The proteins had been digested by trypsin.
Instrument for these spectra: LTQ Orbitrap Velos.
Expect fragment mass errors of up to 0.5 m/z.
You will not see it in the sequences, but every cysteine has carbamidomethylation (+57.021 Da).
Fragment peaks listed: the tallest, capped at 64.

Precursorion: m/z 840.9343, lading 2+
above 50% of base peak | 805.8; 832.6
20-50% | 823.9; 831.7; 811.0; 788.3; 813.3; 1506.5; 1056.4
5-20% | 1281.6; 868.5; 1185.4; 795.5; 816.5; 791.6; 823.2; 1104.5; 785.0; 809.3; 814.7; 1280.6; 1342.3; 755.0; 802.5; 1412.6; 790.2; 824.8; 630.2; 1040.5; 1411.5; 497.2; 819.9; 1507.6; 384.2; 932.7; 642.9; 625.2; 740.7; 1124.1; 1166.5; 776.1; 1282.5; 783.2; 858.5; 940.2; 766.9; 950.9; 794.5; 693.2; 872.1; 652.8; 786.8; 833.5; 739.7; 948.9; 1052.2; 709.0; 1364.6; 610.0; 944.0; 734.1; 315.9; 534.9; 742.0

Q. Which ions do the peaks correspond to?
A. 497.2 is y4-H2O | 625.2 is b5 | 813.3 is y7 | 831.7 is p-H2O^2 | 868.5 is b7 | 1056.4 is y9 | 1166.5 is b10 | 1280.6 is b11 | 1411.5 is y12 | 1412.6 is y12 iso1

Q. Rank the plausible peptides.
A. LRAFHNEAQVNPER 0.99

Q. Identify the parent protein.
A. T-complex protein 1 subunit alpha (TCP1, P17987), residues 467 to 480.